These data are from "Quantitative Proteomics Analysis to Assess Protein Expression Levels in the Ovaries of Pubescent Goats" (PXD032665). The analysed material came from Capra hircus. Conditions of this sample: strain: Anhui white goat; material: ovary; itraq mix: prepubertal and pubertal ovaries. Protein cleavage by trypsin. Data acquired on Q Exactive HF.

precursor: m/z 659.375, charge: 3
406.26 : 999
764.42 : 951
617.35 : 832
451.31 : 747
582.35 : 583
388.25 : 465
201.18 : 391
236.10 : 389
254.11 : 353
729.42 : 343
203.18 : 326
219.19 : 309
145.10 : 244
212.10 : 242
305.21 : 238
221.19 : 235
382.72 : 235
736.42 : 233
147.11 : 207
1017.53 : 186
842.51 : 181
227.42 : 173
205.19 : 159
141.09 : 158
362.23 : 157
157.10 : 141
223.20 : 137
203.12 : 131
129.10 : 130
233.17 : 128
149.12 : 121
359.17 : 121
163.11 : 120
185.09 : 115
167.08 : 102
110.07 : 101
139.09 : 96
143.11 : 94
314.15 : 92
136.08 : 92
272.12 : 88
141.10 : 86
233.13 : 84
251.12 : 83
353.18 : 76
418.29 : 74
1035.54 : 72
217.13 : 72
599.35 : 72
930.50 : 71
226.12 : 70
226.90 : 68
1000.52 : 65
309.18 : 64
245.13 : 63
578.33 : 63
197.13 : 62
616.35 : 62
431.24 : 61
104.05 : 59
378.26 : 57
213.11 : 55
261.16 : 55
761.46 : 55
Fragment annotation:
451.31 y1
582.35 y2
729.42 y3
842.51 y4
406.26 b1
617.35 b3
764.42 b4
1035.54 b7
599.35 b3-H2O
930.50 b6-H2O
1017.53 b7-H2O
378.26 a1
736.42 a4
157.10 int(PS-CO)
167.08 int(PS-H2O)
185.09 int(PS)
212.10 int(PN)
217.13 int(FP-CO)
233.17 int(LF-CO)
245.13 int(FP)
261.16 int(LF)
104.05 imm(M)
305.21 whole tag
213.11 int(PN) M+1
Leading candidate: (itraq8)-TPNFPSSVLFMK(itraq8)
Conf.: 99%
Formula: C78[13C]14H146N20[15N]2O23S; Matched intensity: 52%; Cleavages seen: 8 of 11; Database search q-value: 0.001; Measured neutral mass: 1975.103 Da; Order not shown by the fragments: P2-N3, P5-S7